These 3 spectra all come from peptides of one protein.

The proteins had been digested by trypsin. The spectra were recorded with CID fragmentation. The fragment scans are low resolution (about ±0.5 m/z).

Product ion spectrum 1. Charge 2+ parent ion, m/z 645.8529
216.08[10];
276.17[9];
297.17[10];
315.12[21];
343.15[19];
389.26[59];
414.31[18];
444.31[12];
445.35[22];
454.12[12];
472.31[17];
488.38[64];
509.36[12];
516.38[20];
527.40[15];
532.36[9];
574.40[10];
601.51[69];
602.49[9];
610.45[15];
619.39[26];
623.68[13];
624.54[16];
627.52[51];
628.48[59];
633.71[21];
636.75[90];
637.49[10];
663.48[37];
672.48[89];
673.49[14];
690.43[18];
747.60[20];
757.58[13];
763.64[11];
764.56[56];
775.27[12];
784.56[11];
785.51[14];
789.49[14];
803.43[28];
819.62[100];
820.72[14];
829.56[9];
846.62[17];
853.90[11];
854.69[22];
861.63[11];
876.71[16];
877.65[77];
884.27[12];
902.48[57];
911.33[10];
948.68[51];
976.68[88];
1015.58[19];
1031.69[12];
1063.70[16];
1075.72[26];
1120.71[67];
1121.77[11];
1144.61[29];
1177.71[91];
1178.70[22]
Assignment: IGGDEFALVLEK
Probability: 0.99
Fragment matches: 276.17: y2, 343.15: b4, 389.26: y3, 444.31: a5, 472.31: b5, 488.38: y4, 532.36: y9++, 601.51: y5, 602.49: y5 M+1, 619.39: b6, 636.75: precursor-H2O++, 672.48: y6, 673.49: y6 M+1, 690.43: b7, 785.51: b8-H2O, 803.43: b8, 819.62: y7, 820.72: y7 M+1, 902.48: b9, 948.68: y8, 1015.58: b10, 1063.70: y9, 1120.71: y10, 1121.77: y10 M+1, 1144.61: b11, 1177.71: y11, 1178.70: y11 M+1

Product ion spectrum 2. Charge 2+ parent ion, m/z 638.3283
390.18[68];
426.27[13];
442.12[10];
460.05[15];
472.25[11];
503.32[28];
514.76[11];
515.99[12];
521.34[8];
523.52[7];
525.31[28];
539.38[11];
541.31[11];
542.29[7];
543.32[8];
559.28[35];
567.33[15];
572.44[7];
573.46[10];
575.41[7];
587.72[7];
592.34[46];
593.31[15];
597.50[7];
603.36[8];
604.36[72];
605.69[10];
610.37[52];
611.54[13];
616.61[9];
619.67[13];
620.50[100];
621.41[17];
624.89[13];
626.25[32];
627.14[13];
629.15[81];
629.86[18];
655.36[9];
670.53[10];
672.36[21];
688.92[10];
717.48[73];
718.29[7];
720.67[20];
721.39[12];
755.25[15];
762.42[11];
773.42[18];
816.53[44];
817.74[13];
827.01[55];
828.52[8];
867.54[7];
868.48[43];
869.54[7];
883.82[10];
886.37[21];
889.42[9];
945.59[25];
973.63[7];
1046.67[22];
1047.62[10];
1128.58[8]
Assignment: NDTEVLTISQR
Probability: 0.99
Fragment matches: 390.18: y3, 442.12: b4-H2O, 503.32: y4, 541.31: b5-H2O, 559.28: b5, 572.44: y10-H2O++, 604.36: y5, 629.15: precursor-H2O++, 655.36: b6-NH3, 672.36: b6, 717.48: y6, 718.29: y6 M+1, 773.42: b7, 816.53: y7, 868.48: b8-H2O, 886.37: b8, 945.59: y8, 973.63: b9, 1046.67: y9, 1047.62: y9 M+1

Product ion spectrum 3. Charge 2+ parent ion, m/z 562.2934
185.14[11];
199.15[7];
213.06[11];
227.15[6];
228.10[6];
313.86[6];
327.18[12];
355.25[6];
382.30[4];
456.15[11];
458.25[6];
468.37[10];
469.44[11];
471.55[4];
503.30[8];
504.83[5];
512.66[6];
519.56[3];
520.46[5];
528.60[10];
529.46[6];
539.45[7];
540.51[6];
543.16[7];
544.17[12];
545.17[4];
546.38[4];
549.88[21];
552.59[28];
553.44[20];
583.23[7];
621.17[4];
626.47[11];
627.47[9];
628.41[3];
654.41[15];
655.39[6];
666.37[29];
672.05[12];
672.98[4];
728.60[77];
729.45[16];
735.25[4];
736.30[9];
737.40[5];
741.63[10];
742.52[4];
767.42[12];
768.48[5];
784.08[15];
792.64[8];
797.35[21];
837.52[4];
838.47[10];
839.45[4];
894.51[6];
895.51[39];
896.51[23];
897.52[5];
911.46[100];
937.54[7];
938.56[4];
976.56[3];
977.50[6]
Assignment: VINMYDLQK
Probability: 0.99
Fragment matches: 185.14: a2, 213.06: b2, 327.18: b3, 456.15: y7++, 458.25: b4, 503.30: y4, 621.17: b5, 666.37: y5, 736.30: b6, 737.40: b6 M+1, 797.35: y6, 911.46: y7, 977.50: b8

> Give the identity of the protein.
Diguanylate cyclase (GGDEF) domain-containing protein (SAMN02745229_01130, A0A1M5WRC5, Butyrivibrio fibrisolvens).

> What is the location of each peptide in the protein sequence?
IGGDEFALVLEK (184-195), NDTEVLTISQR (277-287), VINMYDLQK (373-381).

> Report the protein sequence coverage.
32 of its 446 residues (7%).